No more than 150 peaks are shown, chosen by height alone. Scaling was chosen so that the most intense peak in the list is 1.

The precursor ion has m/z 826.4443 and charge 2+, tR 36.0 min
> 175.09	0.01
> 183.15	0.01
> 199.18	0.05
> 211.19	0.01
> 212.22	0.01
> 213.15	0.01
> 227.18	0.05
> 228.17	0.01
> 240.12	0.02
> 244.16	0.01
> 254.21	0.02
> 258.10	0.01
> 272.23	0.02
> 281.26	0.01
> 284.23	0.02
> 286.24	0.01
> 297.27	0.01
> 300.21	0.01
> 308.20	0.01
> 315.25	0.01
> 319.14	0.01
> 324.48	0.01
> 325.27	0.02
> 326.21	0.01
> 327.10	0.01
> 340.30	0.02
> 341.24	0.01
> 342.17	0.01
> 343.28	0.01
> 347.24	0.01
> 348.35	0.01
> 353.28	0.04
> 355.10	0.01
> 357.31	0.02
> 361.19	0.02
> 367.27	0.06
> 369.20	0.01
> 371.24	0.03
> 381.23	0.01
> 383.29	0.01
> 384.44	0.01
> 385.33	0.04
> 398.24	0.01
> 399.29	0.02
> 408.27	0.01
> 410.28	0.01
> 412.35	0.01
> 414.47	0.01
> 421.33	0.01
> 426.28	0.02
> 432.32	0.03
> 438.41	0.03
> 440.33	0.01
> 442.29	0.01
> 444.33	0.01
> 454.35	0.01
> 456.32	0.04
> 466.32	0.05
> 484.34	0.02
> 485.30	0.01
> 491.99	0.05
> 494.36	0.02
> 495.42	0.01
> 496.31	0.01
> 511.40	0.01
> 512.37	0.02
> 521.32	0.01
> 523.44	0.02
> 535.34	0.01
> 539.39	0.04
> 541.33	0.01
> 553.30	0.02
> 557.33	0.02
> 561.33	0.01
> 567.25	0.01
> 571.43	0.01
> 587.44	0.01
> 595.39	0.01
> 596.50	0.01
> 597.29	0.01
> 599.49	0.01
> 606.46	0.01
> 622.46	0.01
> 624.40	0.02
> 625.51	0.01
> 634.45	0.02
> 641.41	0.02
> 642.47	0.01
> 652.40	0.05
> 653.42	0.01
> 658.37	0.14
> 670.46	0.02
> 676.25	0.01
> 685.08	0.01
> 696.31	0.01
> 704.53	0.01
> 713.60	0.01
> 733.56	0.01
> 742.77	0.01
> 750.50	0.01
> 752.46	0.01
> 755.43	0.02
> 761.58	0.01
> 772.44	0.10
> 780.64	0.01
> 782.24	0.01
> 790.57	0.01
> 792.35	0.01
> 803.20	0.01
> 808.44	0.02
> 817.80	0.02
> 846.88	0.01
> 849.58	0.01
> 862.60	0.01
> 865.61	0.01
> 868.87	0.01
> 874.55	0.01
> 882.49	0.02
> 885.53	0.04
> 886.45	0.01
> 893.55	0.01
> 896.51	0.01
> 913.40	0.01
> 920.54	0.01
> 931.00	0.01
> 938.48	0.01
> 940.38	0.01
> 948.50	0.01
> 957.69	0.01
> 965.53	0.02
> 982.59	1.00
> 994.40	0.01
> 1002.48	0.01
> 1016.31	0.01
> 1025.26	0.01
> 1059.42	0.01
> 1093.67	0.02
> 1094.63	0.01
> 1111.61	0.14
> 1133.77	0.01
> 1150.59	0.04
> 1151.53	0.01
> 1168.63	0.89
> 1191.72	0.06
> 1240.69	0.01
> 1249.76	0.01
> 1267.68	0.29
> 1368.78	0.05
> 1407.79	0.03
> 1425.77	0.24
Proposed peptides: {"LLGTVGEPINPEAWR": "99%"}
Modified residues: none | Theoretical neutral mass: 1650.8730 Da | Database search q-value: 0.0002 | Observed mass: 1650.874 Da | Order not shown by the fragments: P11-E12, A13-R15
Peak labels: 199.18: a2; 227.18: b2; 284.23: b3; 367.27: b4-H2O; 385.33: b4; 432.32: y3; 456.32: a5; 466.32: b5-H2O; 484.34: b5; 485.30: b5 isotope; 491.99: y8++; 523.44: b6-H2O; 652.40: b7-H2O; 653.42: b7-H2O isotope; 658.37: y5; 670.46: b7; 755.43: y6-NH3; 772.44: y6; 885.53: y7; 886.45: y7 isotope; 965.53: y8-NH3; 982.59: y8; 1093.67: y9-H2O; 1111.61: y9; 1150.59: y10-H2O; 1151.53: y10-H2O isotope; 1168.63: y10; 1267.68: y11; 1368.78: y12; 1407.79: y13-H2O; 1425.77: y13

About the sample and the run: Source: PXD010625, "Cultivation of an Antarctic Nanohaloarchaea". Conditions of this sample: run type: fraction series; organism: Candidatus Nanohaloarchaeum antarcticus with Halorubrum lacusprofundi (enrichment co-culture); material: cells (whole cell protein extract); extract: SDS-PAGE gel slice, in-gel trypsin digest; fraction: gel slice 52-95 kDa. Proteins were cut into peptides with trypsin. Measured on Orbitrap Fusion Lumos. Low-resolution MS/MS; allow 0.5 m/z on fragment masses.